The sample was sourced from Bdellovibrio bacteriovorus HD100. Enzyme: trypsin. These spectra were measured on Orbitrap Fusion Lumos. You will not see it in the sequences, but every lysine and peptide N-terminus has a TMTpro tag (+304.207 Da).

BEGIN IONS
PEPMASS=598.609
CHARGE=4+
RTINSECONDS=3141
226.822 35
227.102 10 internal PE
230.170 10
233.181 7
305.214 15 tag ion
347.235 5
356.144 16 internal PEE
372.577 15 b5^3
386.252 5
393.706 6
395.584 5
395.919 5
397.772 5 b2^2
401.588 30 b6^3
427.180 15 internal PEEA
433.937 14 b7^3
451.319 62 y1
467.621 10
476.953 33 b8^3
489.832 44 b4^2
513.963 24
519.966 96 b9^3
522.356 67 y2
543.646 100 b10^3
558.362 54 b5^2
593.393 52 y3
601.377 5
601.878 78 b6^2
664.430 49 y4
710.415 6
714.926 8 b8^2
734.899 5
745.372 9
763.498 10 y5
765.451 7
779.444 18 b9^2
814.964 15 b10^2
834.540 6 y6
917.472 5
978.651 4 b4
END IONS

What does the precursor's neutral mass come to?
Evaluating 4 × (m/z − 1.00728) gives 2390.407 Da.

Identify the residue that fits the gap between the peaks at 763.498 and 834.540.
The interval measures 71.042 and matches alanine (A), residue mass 71.037.

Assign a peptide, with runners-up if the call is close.
GKLAHSPEEAVAAAK
Confidence in the match: very high